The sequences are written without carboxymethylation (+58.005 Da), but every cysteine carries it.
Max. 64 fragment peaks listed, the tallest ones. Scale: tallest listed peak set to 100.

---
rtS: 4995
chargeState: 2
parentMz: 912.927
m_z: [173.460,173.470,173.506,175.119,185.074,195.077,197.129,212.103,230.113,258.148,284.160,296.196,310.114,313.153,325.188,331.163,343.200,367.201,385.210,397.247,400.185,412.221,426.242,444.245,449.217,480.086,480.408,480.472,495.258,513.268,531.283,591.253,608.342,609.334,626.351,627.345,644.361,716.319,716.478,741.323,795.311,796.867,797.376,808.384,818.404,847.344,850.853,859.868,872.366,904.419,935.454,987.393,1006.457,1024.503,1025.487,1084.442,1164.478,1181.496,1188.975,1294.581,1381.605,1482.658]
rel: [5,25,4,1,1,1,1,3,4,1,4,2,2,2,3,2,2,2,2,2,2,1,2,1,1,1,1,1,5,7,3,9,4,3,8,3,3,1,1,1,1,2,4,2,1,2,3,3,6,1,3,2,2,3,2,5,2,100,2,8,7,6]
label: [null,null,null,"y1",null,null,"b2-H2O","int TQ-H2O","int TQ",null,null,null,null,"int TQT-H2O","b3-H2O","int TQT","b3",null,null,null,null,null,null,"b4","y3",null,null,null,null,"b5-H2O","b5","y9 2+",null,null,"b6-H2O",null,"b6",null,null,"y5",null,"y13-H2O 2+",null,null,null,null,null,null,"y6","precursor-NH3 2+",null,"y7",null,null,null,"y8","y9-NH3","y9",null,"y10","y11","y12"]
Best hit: ITQTSLPPDMYECLR (prob. 99%)
Calculated monoisotopic mass: 1823.8434 Da; Backbone bonds with an ion: 10 of 14; Precursor neutral mass: 1823.839 Da

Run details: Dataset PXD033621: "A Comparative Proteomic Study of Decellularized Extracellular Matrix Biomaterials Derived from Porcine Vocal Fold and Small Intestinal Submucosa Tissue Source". The sample under study is from Sus scrofa. The sample: material: vocal fold; treatment: native (not decellularized). Proteins were proteolysed with trypsin. The instrument was Orbitrap Fusion.